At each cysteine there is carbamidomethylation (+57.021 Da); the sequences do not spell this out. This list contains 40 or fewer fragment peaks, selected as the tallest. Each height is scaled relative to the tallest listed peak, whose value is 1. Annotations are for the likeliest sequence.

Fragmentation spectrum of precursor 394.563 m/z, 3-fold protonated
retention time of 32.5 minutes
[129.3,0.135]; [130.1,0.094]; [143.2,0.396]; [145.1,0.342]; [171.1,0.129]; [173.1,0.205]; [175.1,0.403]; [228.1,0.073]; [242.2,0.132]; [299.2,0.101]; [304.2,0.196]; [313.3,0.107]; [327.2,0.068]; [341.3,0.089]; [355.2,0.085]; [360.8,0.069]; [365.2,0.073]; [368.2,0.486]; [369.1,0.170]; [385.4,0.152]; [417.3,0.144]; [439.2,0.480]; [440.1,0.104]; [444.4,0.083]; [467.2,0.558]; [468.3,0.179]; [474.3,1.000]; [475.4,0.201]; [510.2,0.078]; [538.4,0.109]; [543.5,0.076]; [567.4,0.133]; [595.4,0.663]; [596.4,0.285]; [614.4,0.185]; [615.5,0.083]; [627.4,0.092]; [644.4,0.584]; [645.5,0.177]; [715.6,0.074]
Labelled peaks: y1+ +R at 175.1 | y2+ +E at 304.2 | y3+ +L at 417.3 | y4+ +G at 474.3 | y6+ +GL at 644.4 | y7+ +A at 715.6 | b3+ +RPN at 368.2 | b4+ +V at 467.2 | b5+ +A at 538.4 | b6+ +G at 595.4 | y6-NH3+ at 627.4 | b3+ isotope at 369.1 | b4+ isotope at 468.3 | y4+ isotope at 475.4 | b6+ isotope at 596.4 | y6+ isotope at 645.5
Assignment: RPNVAGLGLER
Confidence: firm
Formula: C50H88N18O15
Share of listed intensity explained: 61%

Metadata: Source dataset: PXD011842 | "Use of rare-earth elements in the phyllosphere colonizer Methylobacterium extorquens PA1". The specimen is from Methylorubrum extorquens PA1. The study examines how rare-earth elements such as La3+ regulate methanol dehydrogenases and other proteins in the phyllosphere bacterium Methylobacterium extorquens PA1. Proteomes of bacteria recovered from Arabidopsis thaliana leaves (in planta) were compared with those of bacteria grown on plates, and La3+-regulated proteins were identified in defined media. Sample conditions: strain: PA1; material: bacterial cells. The peptides come from proteins digested with trypsin. Data were collected with HCD fragmentation on Orbitrap Fusion. Low-resolution MS/MS; allow 0.5 m/z on fragment masses.